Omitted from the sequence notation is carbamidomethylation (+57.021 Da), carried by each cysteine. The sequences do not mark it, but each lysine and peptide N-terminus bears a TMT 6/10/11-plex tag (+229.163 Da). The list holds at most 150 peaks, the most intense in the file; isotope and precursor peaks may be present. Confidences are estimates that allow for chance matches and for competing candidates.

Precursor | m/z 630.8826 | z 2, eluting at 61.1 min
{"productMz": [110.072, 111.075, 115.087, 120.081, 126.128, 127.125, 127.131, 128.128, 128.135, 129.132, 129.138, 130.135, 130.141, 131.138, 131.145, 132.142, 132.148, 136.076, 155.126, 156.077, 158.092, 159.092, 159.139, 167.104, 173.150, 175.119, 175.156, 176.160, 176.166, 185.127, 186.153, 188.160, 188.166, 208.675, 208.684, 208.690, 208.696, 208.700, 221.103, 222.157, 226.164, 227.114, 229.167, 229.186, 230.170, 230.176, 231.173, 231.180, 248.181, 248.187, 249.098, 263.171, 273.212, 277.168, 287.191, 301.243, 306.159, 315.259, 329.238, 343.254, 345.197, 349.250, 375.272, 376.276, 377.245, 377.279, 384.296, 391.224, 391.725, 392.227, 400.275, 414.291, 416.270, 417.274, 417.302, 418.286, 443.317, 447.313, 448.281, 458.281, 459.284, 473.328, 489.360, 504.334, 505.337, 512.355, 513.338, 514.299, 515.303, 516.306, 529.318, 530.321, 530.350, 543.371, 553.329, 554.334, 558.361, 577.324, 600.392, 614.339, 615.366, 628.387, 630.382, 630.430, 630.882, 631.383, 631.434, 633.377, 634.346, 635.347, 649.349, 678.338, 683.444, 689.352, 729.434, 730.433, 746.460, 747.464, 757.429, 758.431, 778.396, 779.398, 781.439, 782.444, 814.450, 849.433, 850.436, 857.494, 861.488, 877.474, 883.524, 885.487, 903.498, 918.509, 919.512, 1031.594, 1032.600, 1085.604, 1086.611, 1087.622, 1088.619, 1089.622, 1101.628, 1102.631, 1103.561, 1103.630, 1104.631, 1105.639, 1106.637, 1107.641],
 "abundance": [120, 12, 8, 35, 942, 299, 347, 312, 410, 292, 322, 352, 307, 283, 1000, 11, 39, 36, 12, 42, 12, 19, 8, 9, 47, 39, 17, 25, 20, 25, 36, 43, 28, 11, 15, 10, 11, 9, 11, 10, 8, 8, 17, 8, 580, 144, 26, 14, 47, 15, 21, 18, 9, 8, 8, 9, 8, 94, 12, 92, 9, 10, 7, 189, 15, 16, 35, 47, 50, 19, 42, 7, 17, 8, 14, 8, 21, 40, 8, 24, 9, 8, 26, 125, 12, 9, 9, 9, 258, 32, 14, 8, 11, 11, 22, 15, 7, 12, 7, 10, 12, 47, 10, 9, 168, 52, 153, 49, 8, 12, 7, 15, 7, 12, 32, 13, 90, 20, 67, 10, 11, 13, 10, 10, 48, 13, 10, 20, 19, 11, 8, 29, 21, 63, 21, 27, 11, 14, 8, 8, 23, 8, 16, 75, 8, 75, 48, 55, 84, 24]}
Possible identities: {"LGDLEGAK": "99%"}
Monoisotopic mass: 1259.7491 Da
Precursor mass error: +1.2 ppm
Cleavages seen: 7 of 7
From protein: Pentatricopeptide repeat-containing protein 1, mitochondrial (PTCD1, O75127)
Organism: Homo sapiens
Residues whose order the peaks leave open: none
Peaks accounted for: reporter 126.128, reporter 127.125, reporter 127.131, reporter 128.128, reporter 128.135, reporter 129.132, reporter 129.138, reporter 130.135, reporter 130.141, reporter 131.138, reporter 131.145, reporter+i 132.142, reporter+i 132.148, cleaved tag 230.170, cleaved tag+i 231.173, a1 315.259, b1 343.254, y1 376.276, y1+i 377.279, b2 400.275, y2 447.313, y3 504.334, y3+i 505.337, b3 515.303, b3+i 516.306, a4 600.392, y4-H2O 615.366, b4 628.387, p(2+) 630.882, p(2+)+i 631.383, y4 633.377, y5-NH3 729.434, y5-NH3+i 730.433, y5 746.460, y5+i 747.464, b5 757.429, b5+i 758.431, b6 814.450, a7 857.494, y6 861.488, b7 885.487, y7 918.509, y7+i 919.512

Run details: Sample species: Homo sapiens. Sample details: run type: fraction series; material: cells; fraction: 4. Peptides were generated by digestion with trypsin. Which instrument and fragmentation? Q Exactive HF and HCD.